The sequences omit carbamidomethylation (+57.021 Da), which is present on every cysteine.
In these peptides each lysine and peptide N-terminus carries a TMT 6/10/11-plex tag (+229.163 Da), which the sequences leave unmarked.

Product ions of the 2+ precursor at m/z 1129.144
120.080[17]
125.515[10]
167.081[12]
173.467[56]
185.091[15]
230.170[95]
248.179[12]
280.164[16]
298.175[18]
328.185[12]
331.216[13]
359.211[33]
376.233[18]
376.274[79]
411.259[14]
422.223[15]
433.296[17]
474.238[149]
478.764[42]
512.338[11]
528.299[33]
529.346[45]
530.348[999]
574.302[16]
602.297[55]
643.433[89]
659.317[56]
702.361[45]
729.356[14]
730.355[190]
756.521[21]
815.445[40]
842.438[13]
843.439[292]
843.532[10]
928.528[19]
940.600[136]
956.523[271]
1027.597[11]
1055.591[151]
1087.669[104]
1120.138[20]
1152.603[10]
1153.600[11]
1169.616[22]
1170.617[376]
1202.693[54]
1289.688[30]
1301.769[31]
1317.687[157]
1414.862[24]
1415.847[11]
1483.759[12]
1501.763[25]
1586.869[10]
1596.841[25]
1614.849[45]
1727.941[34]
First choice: EDQGALLVDFPSLIPGK
Certainty: 0.99
PTMs: only the fixed ones; Molecular formula: C98[13C]8H171N21[15N]2O30; Theoretical neutral mass: 2256.2771 Da; Matched intensity: 92%; Cleavages seen: 15 of 16; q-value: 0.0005; Source protein: arginine--tRNA ligase (CTHT_0039930, G0S8Q1); Position in protein: 344-360; Protein's organism: Chaetomium thermophilum; Neutral mass: 2256.273 Da; Order not fixed by the main ion series: P11-S12
Ion assignments: 530.348 = y3+, 1170.617 = b9+, 843.439 = b6+, 956.523 = b7+, 730.355 = b5+, 1317.687 = b10+, 1055.591 = b8+, 474.238 = b2+, 940.600 = y7+, 1087.669 = y8+, 230.170 = whole tag, 643.433 = y4+, 376.274 = y1+, 659.317 = b4+, 602.297 = b3+, 1202.693 = y9+, 1614.849 = b13+, 702.361 = a5+, 815.445 = a6+, 1727.941 = b14+, 359.211 = b1+, 1301.769 = y10+, 1289.688 = a10+, 1501.763 = b12+, 1596.841 = b13-H2O+, 756.521 = y5+, 1120.138 = prec-H2O++, 928.528 = a7+, 298.175 = int PSL, 433.296 = y2+, 120.080 = immonium F, 280.164 = int PSL-H2O, 574.302 = a3+, 185.091 = int PS, 411.259 = int PSLI, 331.216 = a1+, 1483.759 = b12-H2O+, 328.185 = int LVD, 167.081 = int PS-H2O, 1027.597 = a8+, 1153.600 = b9-NH3+, 512.338 = y3-H2O+, 1152.603 = b9-H2O+

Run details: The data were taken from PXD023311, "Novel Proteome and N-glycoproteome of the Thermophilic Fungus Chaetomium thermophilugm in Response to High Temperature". organism=Thermochaetoides thermophila. Conditions of this sample: strain: CGMCC 3.17990; material: mycelium; medium: CCM medium; time: 3 days growth; temperature: 30, 50 and 55 °C mixed in one TMT set; fraction: 5. Proteins were digested with trypsin. The instrument in this experiment was Q Exactive Plus; ions were fragmented by HCD.